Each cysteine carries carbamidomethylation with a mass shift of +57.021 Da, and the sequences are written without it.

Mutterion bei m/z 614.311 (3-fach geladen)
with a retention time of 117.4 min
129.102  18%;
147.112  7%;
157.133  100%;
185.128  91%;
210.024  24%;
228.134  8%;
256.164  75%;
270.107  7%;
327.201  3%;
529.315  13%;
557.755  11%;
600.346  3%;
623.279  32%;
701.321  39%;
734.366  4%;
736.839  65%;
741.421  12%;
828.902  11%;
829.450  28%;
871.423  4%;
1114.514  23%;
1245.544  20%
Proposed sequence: ALAIAGVMGGEHSGVNTEK, probability 99%
Modifications: none
Calculated monoisotopic mass: 1839.9149 Da
Matched intensity: 85%
Bonds covered: 9 of 18
Protein's organism: Pseudomonas putida
Observed mass: 1839.911 Da
Peak identities:
129.102  18% (y1-H2O);
147.112  7% (y1);
157.133  100% (a2);
185.128  91% (b2);
210.024  24% (?);
228.134  8% (internal AGV);
256.164  75% (b3);
270.107  7% (?);
327.201  3% (?);
529.315  13% (?);
557.755  11% (y11++);
600.346  3% (?);
623.279  32% (y12++);
701.321  39% (y14++);
734.366  4% (y7);
736.839  65% (y15++);
741.421  12% (?);
828.902  11% (y17++);
829.450  28% (?);
871.423  4% (y8);
1114.514  23% (y11);
1245.544  20% (y12)

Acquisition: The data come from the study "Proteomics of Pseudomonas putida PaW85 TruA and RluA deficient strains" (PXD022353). The sample material stems from Pseudomonas putida KT2440. Sample details: strain: PaW85 (KT2440 isogenic); material: whole cells; genotype: rluA deletion; medium: M9 glucose + casamino acids; time: mid-log phase. The proteins were cleaved with trypsin. The mass spectrometer was LTQ Orbitrap XL.